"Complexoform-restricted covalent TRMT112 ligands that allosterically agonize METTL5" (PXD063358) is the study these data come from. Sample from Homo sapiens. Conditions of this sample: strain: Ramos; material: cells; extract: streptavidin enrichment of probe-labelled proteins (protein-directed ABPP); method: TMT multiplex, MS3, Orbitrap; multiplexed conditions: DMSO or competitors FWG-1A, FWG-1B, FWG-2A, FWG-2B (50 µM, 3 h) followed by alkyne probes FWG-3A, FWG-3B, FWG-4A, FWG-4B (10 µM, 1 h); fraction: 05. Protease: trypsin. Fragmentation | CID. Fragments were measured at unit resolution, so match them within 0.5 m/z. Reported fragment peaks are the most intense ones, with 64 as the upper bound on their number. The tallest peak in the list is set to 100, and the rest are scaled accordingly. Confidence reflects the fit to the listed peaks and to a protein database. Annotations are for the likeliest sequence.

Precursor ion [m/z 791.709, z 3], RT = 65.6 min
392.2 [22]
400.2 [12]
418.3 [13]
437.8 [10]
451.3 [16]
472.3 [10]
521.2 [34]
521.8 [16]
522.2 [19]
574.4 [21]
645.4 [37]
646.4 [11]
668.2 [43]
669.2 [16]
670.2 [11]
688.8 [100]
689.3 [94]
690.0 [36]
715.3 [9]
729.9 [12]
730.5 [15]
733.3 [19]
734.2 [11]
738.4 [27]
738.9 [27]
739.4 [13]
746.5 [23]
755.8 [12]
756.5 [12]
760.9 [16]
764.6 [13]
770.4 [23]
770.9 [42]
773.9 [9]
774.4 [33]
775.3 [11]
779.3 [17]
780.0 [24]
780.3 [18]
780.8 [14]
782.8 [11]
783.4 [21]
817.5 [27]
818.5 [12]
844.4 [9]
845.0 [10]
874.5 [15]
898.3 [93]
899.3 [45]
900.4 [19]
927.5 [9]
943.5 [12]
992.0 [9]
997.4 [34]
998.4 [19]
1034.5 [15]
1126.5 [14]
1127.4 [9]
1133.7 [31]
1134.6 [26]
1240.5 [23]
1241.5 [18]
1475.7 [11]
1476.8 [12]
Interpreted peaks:
y3: 392.2
y4: 521.2
y5: 668.2
y7: 898.3
y8: 997.4
y9: 1126.5
y10: 1240.5
b1: 418.3
b3: 574.4
b4: 645.4
b5: 746.5
b6: 817.5
b7: 874.5
b8: 1034.5
b9: 1133.7
b11++: 688.8
b12: 1475.7
b12++: 738.9
b16++: 992.0
b13-H2O++: 780.0
b14-H2O++: 844.4
y6-H2O or y13++: 779.3
b4 13C: 646.4
y5 13C: 669.2
b6 13C: 818.5
y7 13C: 899.3
y8 13C: 998.4
y9 13C: 1127.4
b9 13C: 1134.6
y10 13C: 1241.5
b12 13C: 1476.8
Call: [TMTpro]-LGVATAGC[Carbamidomethyl]VNEVTEM[Oxidation]EC[Carbamidomethyl]GR - 99%
Modified residues: a TMTpro tag on the N-terminus, carbamidomethylation on C8, oxidation on M15 and carbamidomethylation on C17
Chemical formula: C89[13C]7H162N26[15N]2O35S3
Calculated mass: 2372.1095 Da
Matched intensity: 57%
Bond coverage: 14 of 18
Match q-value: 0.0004
Organism: Homo sapiens
Neutral mass: 2372.105 Da